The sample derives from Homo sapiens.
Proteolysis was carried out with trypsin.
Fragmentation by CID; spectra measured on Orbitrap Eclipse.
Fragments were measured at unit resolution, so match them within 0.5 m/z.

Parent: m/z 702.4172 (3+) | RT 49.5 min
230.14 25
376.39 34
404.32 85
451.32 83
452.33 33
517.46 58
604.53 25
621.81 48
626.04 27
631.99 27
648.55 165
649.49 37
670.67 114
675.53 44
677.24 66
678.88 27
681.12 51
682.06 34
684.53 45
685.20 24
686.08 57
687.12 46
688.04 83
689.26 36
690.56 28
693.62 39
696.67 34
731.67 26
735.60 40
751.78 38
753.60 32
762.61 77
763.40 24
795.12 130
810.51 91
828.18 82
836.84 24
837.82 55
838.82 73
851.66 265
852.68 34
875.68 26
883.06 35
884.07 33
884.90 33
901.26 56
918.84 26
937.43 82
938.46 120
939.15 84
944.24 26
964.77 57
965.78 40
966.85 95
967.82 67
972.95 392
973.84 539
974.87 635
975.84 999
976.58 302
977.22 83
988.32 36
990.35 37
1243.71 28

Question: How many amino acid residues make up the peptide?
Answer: The peptide is 11 residues long.

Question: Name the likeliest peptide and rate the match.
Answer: [+304.2071]-VISMQK[+304.2071]GGNMK[+304.2071], 99%

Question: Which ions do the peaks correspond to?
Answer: y1+ at 451.32, y5+ at 810.51, y7++ at 686.08, y9++ at 795.12, y10++ at 851.66, b1+ at 404.32, b2+ at 517.46, b3+ at 604.53, b6++ at 648.55, b9++ at 762.61, b10++ at 828.18, a1+ at 376.39, y1+ isotope at 452.33

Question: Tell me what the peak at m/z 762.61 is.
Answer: Peak at m/z 762.61, assigned b9++: the first 9 residues (VISMQKGGN), charge 2+.

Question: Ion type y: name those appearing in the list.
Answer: y1, y5, y7, y9 and y10.